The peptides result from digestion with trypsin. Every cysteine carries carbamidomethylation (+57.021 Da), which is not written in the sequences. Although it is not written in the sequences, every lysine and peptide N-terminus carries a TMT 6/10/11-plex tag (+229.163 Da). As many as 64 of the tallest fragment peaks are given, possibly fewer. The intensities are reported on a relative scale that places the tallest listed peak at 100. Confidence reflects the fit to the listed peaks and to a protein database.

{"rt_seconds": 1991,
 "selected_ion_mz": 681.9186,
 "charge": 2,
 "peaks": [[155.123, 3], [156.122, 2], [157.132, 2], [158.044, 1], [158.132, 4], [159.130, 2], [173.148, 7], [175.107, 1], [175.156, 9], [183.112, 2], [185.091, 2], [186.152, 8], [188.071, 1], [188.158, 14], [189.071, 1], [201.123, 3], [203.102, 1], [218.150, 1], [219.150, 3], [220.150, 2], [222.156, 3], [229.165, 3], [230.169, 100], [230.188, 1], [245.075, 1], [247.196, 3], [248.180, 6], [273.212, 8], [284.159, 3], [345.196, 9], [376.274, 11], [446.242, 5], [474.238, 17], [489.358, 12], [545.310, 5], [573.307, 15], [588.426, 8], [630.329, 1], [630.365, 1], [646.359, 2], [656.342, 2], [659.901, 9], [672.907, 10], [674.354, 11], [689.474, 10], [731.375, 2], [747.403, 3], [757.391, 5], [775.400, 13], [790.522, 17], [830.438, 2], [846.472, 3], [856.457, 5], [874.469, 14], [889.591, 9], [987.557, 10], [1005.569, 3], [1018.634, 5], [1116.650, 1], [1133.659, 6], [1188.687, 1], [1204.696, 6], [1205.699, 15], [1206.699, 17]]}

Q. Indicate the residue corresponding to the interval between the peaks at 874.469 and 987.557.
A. With a residue mass of 113.084, leucine or isoleucine (L/I) matches the gap of 113.088.

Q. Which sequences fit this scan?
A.
1. DEVTTVLK | 0.99

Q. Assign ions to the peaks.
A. 376.27 [y1], 489.36 [y2], 588.43 [y3], 689.47 [y4], 790.52 [y5], 889.59 [y6], 1018.63 [y7], 345.20 [b1], 474.24 [b2], 573.31 [b3], 674.35 [b4], 775.40 [b5], 874.47 [b6], 987.56 [b7], 656.34 [b4-H2O], 757.39 [b5-H2O], 856.46 [b6-H2O], 446.24 [a2], 545.31 [a3], 646.36 [a4], 747.40 [a5], 846.47 [a6], 672.91 [parent-H2O²⁺], 175.11 [int TT-CO], 183.11 [int VT-H2O], 185.09 [int TT-H2O], 201.12 [int VT], 203.10 [int TT], 230.17 [intact tag]

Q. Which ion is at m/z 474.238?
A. For m/z 474.238, the assignment is b2: the first 2 residues (DE), charge 1+.

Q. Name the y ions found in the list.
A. y1, y2, y3, y4, y5, y6 and y7.

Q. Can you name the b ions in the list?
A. b1, b2, b3, b4, b5, b6 and b7.

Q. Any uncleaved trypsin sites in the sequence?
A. None present.